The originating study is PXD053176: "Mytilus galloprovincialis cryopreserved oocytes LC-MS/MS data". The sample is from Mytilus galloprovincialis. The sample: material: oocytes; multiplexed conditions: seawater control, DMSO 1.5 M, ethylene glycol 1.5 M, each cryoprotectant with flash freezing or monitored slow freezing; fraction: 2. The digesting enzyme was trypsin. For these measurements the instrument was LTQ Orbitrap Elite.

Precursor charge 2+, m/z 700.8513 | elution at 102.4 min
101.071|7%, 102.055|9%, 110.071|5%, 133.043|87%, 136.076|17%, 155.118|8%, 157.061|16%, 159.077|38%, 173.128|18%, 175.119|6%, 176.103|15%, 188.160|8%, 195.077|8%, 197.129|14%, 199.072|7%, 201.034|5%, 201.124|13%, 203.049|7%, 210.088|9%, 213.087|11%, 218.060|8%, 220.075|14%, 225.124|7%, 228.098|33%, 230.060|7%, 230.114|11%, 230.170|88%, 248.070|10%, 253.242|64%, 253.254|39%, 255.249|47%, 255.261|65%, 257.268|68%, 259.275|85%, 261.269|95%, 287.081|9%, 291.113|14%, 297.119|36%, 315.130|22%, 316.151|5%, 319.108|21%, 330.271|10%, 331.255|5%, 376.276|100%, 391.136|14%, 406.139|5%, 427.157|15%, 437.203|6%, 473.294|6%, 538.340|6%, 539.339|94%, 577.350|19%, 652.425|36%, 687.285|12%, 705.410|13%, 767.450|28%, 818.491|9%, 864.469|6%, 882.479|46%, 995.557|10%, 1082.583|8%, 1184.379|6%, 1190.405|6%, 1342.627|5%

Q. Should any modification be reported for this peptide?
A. Yes; carbamidomethylation on C3 and a TMT 6/10/11-plex tag on K10.

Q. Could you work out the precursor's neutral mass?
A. The calculation (m/z − 1.00728) × 2 returns 1399.688 Da.

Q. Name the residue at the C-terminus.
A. Lysine, K.

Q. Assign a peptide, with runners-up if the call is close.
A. TGC(+57.02)SLDDLYK(+229.16) (prob. 0.99)

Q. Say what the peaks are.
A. 376.276 -> y1+, 539.339 -> y2+, 230.170 -> cleaved tag, 133.043 -> immonium C(cam), 882.479 -> y5+, 159.077 -> b2+, 652.425 -> y3+, 767.450 -> y4+, 319.108 -> b3+, 136.076 -> immonium Y, 291.113 -> a3+, 995.557 -> y6+, 864.469 -> y5-H2O+, 316.151 -> internal-SLD, 406.139 -> b4+

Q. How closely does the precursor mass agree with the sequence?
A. theoretical_mz=700.8501; error=+1.7 ppm.

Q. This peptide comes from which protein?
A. Carboxylic ester hydrolase (MGAL_10B024828, A0A8B6C6Q1), residues 269 to 278; number of other genes with the same peptide: 1.

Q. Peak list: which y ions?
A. y1, y2, y3, y4, y5 and y6.

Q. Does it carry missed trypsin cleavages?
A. Missed cleavages: none.